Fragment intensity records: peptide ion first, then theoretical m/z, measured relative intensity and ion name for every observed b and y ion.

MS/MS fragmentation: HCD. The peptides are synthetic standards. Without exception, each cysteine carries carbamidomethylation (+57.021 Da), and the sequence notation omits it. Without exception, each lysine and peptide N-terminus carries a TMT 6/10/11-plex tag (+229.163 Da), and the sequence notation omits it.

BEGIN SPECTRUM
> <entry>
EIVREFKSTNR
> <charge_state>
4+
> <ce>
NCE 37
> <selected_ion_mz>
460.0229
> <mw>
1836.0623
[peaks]
175.119,65 y1
289.162,5 y2
359.213,75 b1
364.237,20 b4^2
390.210,10 y3
417.753,20 y5^2
428.758,10 b5^2
454.283,20 b7^3
455.932,5 y9^3
472.297,100 b2
477.242,30 y4
483.294,15 b8^3
491.288,45 y6^2
493.626,30 y10^3
516.977,5 b9^3
554.991,85 b10^3
555.809,65 y7^2
571.365,35 b3
END SPECTRUM

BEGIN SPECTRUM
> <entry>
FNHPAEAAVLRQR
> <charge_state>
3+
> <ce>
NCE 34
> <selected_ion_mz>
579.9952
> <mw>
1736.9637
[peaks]
175.119,60 y1
314.674,40 b3^2
398.719,40 b5^2
407.256,60 y7^2
463.240,40 b6^2
491.282,40 b2
498.759,40 b7^2
534.277,40 b8^2
555.823,100 y10^2
628.340,100 b3
681.373,20 y12^2
718.404,20 b11^2
782.433,20 b12^2
END SPECTRUM

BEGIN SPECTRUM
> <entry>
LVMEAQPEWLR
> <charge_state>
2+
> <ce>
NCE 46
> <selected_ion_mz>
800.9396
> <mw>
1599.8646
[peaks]
175.119,84 y1
288.203,14 y2
343.254,100 b1
442.323,63 b2
474.282,28 y3
573.363,43 b3
603.325,2 y4
700.378,19 y5
702.406,74 b4
773.443,31 b5
828.436,2 y6
899.473,15 y7
901.501,19 b6
1028.516,3 y8
1127.597,2 b8
1159.556,5 y9
1258.625,6 y10
END SPECTRUM

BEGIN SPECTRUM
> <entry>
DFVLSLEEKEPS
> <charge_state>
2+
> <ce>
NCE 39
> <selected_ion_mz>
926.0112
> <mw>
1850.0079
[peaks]
106.050,2 y1
203.103,9 y2
345.197,100 b1
492.266,82 b2
591.334,68 b3
689.403,12 y4
704.418,35 b4
760.442,11 b9^2
791.450,25 b5
818.446,8 y5
824.964,15 b10^2
873.490,2 b11^2
904.534,7 b6
947.488,5 y6
1033.577,13 b7
1060.572,3 y7
1147.604,9 y8
1162.619,8 b8
1260.688,5 y9
1359.757,2 y10
END SPECTRUM

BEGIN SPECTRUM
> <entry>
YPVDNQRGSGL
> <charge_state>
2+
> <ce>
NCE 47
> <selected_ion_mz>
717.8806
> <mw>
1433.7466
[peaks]
132.102,10 y1
189.123,16 y2
393.234,100 b1
489.278,12 y5
490.286,14 b2
589.355,21 b3
617.337,5 y6
704.382,34 b4
731.379,59 y7
818.425,10 b5
846.406,9 y8
945.475,6 y9
946.483,8 b6
1042.528,25 y10
END SPECTRUM

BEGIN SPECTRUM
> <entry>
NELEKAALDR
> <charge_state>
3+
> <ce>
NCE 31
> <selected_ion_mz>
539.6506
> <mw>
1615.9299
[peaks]
175.119,62 y1
290.146,2 y2
344.213,4 b1
451.785,10 y6^2
473.256,9 b2
474.267,4 y4
516.306,5 y7^2
536.824,11 b5^2
545.304,3 y5
572.342,10 b6^2
572.848,16 y8^2
586.340,3 b3
607.861,19 b7^2
637.369,4 y9^2
664.403,12 b8^2
715.382,6 b4
721.916,100 b9^2
END SPECTRUM

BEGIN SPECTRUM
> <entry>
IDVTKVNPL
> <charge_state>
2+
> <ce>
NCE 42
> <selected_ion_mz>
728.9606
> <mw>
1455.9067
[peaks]
229.155,35 y2
343.198,3 y3
343.254,29 b1
458.281,100 b2
508.331,48 b5^2
557.350,30 b3
557.865,17 b6^2
614.887,48 b7^2
658.397,23 b4
663.413,3 b8^2
799.524,5 y5
900.572,5 y6
999.640,7 y7
1015.655,4 b5
1114.667,5 y8
1228.767,3 b7
END SPECTRUM

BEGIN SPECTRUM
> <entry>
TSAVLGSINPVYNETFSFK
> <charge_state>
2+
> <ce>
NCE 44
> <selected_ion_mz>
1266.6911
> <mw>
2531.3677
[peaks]
331.218,21 b1
376.276,24 y1
418.250,44 b2
489.287,100 b3
523.344,15 y2
588.355,68 b4
610.376,17 y3
701.440,30 b5
757.445,12 y4
758.461,33 b6
845.493,28 b7
858.492,8 y5
958.577,5 b8
987.535,4 y6
1072.620,16 b9
1101.578,4 y7
1169.673,1 b10
1264.641,3 y8
1460.762,2 y10
END SPECTRUM

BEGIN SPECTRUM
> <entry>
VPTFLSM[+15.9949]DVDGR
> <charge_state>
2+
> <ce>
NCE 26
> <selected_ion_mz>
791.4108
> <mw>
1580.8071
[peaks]
175.119,3 y1
232.140,48 y2
329.239,100 b1
347.167,2 y3
446.236,17 y4
527.339,8 b3
561.263,2 y5
627.295,10 y11^2
674.407,4 b4
787.492,6 b5
795.330,3 y7
874.524,2 b6
908.414,2 y8
1136.586,8 b8
1156.530,1 y10
1253.583,65 y11
1350.681,14 b10
1407.703,1 b11
END SPECTRUM

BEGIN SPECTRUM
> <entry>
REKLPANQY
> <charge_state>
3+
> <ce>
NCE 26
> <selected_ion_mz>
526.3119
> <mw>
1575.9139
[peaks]
182.081,29 y1
310.140,8 y2
493.332,39 b4^2
577.377,27 b6^2
592.273,20 y5
634.398,100 b7^2
698.427,92 b8^2
END SPECTRUM